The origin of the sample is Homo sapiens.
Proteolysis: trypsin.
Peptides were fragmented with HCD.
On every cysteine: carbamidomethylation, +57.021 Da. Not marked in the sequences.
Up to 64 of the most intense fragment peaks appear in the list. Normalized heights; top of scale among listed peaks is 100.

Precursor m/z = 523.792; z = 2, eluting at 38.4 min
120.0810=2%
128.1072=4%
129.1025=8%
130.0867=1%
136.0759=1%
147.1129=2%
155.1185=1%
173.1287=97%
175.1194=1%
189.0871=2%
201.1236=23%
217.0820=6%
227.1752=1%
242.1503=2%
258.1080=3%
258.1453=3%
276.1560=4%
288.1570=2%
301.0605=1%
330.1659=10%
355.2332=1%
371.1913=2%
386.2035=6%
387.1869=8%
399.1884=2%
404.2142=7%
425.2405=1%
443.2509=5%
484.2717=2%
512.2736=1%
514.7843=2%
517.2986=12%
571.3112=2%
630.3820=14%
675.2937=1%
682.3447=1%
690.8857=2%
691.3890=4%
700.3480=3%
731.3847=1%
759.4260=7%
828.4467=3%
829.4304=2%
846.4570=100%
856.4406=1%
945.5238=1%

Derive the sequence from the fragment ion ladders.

For the precursor at m/z 523.792 in charge state 2+, the neutral mass is 1045.569 Da.

We read the y series from the C-terminus, starting from water plus a proton (19.018):
y1 147.1129: +128.0951 = K
y2 276.1560: +129.0431 = E
y3 404.2142: +128.0582 = Q
y4 517.2986: +113.0844 = L/I
y5 630.3820: +113.0834 = L/I
y6 759.4260: +129.0440 = E
y7 846.4570: +87.0310 = S
y8 945.5238: +99.0668 = V
MH+ exceeds the last y ion by 101.05, corresponding to T

Beginning at a proton (1.007), read the b ions from the N-terminus:
b2 201.1236: +200.1163 = a gap that could be L/I + S, or T + V
b3 288.1570: +87.0334 = S

The spectrum is assigned to TVSELLQEK, calculated mass 1045.566 Da. The steps do not tell L from I, so the letters chosen there are not shown by the ladders.

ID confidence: 0.99
Labelled peaks: 846.4570 (y7); 173.1287 (a2); 201.1236 (b2); 630.3820 (y5); 517.2986 (y4); 330.1659 (int(SEL)); 129.1025 (y1-H2O); 387.1869 (y3-NH3); 404.2142 (y3); 759.4260 (y6); 217.0820 (int(SE)); 386.2035 (y3-H2O); 443.2509 (int(SELL)); 276.1560 (y2); 258.1453 (y2-H2O); 828.4467 (y7-H2O); 258.1080 (int(QE)); 514.7843 (precursor-H2O 2+); 189.0871 (int(SE-CO)); 147.1129 (y1); 829.4304 (y7-NH3); 371.1913 (int(LQE)); 399.1884 (b4-H2O); 242.1503 (int(LQ)); 288.1570 (b3); 355.2332 (int(LLQ)); 945.5238 (y8); 130.0867 (y1-NH3); 227.1752 (int(LL)); 512.2736 (b5-H2O)